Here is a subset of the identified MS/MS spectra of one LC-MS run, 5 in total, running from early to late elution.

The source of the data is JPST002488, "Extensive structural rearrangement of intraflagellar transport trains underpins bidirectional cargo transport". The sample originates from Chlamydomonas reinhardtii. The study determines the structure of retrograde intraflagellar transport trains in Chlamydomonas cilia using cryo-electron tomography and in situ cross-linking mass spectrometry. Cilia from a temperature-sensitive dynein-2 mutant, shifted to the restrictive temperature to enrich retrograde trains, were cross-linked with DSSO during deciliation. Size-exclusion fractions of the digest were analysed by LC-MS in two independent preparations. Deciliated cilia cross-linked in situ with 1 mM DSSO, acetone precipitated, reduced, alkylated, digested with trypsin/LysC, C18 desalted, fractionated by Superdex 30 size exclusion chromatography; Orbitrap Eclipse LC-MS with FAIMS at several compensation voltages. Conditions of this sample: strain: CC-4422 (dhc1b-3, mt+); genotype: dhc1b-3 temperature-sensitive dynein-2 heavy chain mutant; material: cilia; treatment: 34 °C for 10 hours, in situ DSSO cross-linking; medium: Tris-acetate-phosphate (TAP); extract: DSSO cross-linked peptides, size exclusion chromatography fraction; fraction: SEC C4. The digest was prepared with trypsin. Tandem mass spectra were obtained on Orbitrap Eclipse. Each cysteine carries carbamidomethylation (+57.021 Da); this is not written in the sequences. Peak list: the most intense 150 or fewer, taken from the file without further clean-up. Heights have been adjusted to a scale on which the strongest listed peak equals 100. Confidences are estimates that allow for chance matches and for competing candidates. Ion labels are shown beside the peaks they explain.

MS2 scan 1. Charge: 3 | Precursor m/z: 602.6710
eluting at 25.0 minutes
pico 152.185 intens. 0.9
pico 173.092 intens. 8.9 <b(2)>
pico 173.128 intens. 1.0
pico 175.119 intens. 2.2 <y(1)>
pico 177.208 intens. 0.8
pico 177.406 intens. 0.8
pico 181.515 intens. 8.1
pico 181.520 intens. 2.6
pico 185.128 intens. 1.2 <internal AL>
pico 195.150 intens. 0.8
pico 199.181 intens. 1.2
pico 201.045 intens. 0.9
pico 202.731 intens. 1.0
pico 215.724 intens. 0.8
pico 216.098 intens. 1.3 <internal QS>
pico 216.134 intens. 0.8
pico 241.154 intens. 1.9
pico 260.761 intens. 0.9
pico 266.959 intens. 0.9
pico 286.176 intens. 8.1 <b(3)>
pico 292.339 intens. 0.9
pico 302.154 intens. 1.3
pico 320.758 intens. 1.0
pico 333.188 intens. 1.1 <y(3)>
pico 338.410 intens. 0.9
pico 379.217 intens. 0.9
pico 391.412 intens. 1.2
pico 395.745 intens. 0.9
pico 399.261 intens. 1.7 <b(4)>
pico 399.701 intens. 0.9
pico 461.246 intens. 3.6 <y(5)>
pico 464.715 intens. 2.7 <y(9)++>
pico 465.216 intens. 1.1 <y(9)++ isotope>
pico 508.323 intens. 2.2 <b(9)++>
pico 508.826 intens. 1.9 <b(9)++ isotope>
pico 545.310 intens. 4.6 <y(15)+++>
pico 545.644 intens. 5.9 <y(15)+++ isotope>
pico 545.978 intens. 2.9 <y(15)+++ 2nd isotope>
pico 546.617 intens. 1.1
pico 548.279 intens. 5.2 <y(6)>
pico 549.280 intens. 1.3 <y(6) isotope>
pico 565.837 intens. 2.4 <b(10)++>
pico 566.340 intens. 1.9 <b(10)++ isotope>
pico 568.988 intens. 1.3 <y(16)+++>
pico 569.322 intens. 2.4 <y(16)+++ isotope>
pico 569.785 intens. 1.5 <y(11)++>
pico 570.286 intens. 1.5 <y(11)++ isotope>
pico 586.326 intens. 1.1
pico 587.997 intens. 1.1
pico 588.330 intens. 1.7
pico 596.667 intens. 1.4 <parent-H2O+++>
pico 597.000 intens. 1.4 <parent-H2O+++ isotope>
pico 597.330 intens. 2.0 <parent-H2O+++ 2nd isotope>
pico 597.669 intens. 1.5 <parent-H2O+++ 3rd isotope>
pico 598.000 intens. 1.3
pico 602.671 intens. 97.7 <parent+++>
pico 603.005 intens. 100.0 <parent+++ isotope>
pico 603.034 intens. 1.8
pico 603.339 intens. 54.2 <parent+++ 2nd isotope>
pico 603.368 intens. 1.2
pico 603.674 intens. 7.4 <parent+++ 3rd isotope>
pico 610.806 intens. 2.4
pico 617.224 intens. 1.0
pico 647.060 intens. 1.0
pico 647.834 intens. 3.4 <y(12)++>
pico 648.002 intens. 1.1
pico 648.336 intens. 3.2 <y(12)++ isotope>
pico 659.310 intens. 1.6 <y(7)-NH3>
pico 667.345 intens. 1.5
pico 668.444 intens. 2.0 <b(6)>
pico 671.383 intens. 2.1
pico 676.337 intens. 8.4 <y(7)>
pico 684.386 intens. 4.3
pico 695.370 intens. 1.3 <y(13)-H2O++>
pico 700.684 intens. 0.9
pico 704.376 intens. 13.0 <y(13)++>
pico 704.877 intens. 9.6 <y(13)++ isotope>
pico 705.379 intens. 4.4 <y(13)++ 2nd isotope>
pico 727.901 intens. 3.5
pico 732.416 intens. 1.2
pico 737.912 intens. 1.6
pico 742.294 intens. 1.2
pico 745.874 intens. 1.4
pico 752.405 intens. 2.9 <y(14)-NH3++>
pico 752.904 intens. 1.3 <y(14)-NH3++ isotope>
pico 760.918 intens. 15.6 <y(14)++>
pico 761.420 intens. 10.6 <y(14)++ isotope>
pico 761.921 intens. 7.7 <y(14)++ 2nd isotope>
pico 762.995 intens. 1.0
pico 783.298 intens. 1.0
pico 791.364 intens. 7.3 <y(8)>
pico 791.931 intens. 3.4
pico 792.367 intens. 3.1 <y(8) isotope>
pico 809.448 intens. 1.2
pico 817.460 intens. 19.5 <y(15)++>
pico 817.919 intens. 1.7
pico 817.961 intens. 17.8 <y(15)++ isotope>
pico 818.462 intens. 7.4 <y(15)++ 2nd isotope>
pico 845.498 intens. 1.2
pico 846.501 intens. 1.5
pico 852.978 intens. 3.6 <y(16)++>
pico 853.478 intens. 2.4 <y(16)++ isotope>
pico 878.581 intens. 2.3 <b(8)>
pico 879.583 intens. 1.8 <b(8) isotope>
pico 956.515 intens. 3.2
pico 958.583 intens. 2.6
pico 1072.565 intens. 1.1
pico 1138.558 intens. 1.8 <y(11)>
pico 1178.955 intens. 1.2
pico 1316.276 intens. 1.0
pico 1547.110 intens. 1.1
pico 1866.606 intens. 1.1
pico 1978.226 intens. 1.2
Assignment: TALLLRPLHDQSGAASR
Match confidence: 99%
Competing matches: none found
Share of listed intensity explained: 85% | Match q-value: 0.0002

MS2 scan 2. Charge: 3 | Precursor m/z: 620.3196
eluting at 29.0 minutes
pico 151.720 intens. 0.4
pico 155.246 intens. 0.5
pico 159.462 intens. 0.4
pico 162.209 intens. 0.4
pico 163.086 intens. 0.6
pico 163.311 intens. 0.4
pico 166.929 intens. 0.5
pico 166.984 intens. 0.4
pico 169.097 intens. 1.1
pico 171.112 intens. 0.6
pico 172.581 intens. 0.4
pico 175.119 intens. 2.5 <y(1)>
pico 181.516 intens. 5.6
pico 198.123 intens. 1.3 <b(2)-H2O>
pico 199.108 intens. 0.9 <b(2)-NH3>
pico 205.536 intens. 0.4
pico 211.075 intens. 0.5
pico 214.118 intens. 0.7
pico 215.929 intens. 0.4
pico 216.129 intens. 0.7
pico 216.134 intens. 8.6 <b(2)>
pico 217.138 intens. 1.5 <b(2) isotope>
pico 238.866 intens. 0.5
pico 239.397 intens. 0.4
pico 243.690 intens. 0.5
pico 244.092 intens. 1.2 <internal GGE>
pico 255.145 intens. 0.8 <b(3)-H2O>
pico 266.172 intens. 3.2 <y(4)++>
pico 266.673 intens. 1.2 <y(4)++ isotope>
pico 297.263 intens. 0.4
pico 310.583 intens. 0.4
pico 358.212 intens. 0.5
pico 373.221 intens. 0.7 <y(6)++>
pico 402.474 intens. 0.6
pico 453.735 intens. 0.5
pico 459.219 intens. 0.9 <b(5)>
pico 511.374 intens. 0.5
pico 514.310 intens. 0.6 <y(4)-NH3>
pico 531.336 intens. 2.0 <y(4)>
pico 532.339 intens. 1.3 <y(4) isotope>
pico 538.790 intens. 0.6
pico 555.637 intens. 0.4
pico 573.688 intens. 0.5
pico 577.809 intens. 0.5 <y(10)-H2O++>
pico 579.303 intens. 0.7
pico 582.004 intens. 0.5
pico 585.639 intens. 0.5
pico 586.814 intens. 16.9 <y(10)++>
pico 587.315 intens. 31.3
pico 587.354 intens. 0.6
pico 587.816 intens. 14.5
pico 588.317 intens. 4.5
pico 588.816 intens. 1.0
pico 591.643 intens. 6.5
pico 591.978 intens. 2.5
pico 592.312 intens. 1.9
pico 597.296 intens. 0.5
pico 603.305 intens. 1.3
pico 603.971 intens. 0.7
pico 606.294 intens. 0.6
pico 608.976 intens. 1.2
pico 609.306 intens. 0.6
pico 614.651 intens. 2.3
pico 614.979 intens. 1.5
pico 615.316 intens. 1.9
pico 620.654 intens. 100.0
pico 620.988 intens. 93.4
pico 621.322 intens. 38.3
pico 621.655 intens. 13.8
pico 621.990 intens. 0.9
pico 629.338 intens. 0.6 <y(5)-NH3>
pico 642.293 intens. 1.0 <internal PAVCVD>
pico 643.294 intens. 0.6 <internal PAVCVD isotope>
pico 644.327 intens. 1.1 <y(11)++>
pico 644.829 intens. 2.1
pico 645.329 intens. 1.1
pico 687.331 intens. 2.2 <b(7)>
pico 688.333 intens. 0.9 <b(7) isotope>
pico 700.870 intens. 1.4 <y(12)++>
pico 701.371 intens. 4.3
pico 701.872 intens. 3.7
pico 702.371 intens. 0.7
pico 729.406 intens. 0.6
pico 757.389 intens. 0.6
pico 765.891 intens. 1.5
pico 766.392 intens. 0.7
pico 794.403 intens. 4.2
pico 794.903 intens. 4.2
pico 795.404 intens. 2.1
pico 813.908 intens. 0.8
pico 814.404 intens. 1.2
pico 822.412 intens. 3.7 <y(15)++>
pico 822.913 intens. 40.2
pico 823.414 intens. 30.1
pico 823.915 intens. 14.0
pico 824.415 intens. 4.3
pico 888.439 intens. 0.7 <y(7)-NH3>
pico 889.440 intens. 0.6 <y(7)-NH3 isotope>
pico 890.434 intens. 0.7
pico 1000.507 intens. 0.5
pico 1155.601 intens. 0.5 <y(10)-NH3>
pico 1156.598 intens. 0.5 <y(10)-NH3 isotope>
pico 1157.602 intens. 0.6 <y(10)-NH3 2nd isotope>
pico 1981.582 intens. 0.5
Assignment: SKGGELDPAVCVDSLRR
Match confidence: 90%
Competing matches: none found
Share of listed intensity explained: 11% | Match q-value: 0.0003

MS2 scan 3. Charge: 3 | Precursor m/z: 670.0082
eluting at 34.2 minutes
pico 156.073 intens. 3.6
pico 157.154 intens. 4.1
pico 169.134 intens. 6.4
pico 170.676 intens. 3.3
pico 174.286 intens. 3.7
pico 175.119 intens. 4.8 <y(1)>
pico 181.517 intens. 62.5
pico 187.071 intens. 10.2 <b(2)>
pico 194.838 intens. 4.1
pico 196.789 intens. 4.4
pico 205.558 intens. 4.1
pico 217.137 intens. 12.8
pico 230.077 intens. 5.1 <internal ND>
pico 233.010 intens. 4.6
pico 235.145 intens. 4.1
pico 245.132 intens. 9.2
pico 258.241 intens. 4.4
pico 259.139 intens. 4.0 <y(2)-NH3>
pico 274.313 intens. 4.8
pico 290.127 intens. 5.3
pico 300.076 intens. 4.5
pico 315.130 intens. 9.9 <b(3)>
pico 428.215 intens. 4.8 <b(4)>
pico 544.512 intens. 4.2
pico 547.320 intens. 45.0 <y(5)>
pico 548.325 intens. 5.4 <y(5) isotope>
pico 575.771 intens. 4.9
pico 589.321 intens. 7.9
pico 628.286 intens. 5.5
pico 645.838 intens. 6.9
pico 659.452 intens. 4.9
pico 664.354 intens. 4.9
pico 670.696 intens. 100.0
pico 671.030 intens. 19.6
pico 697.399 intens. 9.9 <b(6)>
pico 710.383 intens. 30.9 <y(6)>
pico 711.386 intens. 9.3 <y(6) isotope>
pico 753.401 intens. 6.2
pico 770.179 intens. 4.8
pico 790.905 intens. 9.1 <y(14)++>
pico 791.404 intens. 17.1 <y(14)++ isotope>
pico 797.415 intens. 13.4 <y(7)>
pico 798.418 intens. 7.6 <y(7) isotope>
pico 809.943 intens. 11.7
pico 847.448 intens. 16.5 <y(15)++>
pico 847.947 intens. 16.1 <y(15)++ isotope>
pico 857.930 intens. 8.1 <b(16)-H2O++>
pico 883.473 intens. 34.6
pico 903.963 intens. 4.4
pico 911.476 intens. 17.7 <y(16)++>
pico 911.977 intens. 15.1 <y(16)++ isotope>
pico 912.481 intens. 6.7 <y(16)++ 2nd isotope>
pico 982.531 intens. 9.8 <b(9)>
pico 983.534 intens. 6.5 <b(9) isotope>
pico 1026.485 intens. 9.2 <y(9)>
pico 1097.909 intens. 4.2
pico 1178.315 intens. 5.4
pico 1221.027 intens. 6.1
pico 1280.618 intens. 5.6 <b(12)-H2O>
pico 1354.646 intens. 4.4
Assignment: GEQILRGEVNDSYGTITR
Match confidence: 99%
Competing matches: none found
Share of listed intensity explained: 44% | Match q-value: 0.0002

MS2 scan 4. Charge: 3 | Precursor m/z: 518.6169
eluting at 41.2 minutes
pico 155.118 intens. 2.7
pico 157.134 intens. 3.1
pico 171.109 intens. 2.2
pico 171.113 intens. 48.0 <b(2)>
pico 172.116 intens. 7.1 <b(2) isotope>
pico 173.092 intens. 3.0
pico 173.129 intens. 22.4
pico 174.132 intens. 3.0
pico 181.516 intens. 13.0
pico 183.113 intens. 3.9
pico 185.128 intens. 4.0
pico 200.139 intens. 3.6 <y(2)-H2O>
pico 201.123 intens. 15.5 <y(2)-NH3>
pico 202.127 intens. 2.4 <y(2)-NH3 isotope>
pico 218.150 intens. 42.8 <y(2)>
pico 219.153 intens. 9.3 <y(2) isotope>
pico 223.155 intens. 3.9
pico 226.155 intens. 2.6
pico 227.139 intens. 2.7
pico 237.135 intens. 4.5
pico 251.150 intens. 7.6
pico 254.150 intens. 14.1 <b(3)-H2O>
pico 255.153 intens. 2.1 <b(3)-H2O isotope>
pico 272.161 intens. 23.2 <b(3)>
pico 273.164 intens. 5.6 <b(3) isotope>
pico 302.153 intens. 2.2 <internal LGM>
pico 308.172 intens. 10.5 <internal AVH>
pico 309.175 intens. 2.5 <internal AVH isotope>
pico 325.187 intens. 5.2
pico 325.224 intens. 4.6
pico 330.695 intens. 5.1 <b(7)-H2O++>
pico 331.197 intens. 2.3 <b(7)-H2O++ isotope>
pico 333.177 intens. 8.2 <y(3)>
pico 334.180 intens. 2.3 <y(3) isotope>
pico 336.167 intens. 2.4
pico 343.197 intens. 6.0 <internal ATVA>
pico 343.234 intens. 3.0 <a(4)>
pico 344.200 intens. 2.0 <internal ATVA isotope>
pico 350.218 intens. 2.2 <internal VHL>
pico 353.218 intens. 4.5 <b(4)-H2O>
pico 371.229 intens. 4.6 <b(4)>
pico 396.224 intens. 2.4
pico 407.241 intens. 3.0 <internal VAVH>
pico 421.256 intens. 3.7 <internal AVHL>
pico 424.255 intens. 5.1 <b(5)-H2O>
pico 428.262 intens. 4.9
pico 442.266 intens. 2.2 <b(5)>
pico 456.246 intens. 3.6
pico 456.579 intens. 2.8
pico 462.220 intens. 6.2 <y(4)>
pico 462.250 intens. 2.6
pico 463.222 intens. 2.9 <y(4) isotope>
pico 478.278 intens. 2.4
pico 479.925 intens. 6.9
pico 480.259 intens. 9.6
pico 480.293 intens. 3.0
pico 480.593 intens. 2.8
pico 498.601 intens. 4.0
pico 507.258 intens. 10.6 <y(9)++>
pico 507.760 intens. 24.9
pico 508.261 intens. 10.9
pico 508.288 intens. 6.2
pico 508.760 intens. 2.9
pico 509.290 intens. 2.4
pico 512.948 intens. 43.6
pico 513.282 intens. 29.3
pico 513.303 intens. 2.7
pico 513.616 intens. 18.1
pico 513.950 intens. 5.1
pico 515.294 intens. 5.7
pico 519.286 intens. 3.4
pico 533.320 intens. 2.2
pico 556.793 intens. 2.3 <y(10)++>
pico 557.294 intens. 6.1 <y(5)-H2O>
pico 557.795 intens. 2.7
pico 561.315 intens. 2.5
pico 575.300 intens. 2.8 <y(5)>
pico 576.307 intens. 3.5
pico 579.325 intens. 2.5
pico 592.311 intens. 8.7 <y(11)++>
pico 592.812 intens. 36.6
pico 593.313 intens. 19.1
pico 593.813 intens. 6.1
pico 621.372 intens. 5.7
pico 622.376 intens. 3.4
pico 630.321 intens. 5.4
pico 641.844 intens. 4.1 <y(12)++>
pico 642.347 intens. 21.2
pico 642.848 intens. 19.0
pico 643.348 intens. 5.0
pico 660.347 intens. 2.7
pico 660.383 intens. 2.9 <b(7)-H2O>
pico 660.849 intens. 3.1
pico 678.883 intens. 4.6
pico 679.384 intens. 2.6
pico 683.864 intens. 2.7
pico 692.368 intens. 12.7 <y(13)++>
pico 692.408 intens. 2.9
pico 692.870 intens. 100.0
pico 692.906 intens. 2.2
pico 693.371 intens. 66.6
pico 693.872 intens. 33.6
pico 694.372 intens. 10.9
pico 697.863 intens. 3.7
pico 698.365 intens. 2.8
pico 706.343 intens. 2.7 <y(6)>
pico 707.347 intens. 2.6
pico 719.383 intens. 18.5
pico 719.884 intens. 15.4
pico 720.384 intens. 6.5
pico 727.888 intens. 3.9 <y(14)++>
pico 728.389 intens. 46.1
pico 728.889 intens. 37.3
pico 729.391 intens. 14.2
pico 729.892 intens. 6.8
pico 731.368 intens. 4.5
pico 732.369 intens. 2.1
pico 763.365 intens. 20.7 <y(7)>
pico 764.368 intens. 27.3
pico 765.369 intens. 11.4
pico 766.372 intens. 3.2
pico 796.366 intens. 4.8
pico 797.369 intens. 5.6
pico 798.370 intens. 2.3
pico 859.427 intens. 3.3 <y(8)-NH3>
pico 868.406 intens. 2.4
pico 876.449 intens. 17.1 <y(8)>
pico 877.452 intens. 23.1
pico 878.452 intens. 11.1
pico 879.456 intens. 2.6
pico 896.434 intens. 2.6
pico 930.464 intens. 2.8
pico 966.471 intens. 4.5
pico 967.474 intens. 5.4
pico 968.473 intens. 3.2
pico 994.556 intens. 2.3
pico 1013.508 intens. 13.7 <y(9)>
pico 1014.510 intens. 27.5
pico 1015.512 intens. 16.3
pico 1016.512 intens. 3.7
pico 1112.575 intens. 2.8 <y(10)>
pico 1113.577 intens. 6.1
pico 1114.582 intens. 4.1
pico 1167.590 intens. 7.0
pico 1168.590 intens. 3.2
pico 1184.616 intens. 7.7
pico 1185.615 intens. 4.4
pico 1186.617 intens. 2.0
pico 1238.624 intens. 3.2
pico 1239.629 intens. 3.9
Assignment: VATVAVHLGMIEDAK
Match confidence: 99%
Competing matches: none found
Share of listed intensity explained: 26% | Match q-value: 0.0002

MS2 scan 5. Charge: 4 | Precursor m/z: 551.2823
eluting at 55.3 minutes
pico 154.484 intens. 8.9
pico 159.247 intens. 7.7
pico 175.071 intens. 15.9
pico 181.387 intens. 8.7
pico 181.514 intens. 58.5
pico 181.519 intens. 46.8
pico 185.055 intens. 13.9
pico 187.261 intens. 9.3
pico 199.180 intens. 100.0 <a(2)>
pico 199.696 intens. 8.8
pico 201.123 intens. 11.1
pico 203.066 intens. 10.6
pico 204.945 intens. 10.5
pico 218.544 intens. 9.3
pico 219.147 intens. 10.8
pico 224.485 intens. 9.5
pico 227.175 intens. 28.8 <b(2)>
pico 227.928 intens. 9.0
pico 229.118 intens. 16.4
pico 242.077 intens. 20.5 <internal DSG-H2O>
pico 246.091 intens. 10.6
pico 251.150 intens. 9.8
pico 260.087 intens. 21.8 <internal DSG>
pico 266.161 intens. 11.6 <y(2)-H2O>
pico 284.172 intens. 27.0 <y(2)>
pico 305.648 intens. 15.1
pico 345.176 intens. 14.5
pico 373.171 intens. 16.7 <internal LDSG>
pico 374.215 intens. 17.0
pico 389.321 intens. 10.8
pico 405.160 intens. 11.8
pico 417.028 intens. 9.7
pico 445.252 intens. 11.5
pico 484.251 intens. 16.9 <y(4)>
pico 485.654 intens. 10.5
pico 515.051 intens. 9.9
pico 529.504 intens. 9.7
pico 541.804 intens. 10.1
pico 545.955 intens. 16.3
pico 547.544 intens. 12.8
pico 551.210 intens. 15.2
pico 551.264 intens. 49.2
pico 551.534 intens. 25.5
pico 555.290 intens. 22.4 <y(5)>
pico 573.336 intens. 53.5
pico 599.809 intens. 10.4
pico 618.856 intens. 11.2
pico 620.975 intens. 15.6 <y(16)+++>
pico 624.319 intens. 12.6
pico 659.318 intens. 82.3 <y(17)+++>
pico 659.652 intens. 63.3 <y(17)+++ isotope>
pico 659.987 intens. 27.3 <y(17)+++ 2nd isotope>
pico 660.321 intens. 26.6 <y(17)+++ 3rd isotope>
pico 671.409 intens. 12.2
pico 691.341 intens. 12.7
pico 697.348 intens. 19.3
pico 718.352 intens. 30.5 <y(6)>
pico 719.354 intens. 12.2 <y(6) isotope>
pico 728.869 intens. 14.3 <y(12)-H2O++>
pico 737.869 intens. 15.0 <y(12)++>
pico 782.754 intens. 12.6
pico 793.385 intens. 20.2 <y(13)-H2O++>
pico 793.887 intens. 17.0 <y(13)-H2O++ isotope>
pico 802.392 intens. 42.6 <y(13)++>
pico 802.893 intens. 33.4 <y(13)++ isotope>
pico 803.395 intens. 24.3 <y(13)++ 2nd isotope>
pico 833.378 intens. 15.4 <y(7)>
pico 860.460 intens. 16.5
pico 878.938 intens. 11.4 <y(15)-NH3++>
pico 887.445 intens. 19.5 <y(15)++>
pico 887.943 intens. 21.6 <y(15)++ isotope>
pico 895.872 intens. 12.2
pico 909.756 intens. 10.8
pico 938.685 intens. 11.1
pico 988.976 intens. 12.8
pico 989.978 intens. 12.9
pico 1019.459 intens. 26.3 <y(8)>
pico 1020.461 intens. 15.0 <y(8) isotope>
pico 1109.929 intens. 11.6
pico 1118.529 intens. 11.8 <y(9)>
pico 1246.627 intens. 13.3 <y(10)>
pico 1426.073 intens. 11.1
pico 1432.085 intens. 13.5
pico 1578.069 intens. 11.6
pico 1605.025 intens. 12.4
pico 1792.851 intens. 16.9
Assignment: LLDSGLEEVKVWDYAAEHK
Match confidence: 99%
Competing matches: none found
Share of listed intensity explained: 50% | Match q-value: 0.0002